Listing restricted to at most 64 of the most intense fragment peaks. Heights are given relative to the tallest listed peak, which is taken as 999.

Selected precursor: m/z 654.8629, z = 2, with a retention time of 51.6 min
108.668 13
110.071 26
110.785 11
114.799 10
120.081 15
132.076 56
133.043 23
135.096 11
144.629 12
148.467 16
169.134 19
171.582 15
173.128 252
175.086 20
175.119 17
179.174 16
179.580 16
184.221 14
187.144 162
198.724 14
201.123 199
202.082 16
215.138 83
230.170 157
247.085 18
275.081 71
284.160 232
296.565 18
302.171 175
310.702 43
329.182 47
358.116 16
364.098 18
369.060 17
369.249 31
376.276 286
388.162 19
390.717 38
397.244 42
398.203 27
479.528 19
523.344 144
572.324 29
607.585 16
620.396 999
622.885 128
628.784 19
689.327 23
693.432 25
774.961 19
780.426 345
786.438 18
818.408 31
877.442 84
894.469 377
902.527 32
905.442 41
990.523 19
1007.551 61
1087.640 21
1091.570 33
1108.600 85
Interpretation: TVTINC(cam)PFK(tmt) (99%)
Modifications: carbamidomethylation on C6 and a TMT 6/10/11-plex tag on K9; Molecular formula: C56[13C]4H98N13[15N]O16S; Calculated mass: 1307.7110 Da; Precursor mass error: +0.2 ppm; Matched intensity: 82%; From protein: Polymeric immunoglobulin receptor (PIGR, A0ABI7W8F2); Observed mass: 1307.711 Da
Matched peaks: 120.081 is immonium F | 133.043 is immonium C(cam) | 173.128 is a(2) | 187.144 is int TI-CO | 201.123 is b(2) | 215.138 is int TI | 230.170 is cleaved tag | 247.085 is int NC(cam)-CO | 275.081 is int NC(cam) | 284.160 is b(3)-H2O | 302.171 is b(3) | 329.182 is int TIN | 376.276 is y(1) | 388.162 is int INC(cam) | 390.717 is y(4)(2+) | 397.244 is b(4)-H2O | 523.344 is y(2) | 620.396 is y(3) | 689.327 is b(6) | 780.426 is y(4) | 877.442 is y(5)-NH3 | 894.469 is y(5) | 990.523 is y(6)-NH3 | 1007.551 is y(6) | 1091.570 is y(7)-NH3 | 1108.600 is y(7)

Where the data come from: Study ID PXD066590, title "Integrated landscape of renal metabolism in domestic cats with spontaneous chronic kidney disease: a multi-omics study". This sample is of Felis catus origin. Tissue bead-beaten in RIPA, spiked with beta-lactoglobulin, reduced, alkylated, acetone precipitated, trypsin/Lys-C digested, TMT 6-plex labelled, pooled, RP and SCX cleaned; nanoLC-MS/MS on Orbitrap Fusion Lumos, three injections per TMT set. Cleavage enzyme: trypsin. The instrument was Orbitrap Fusion Lumos.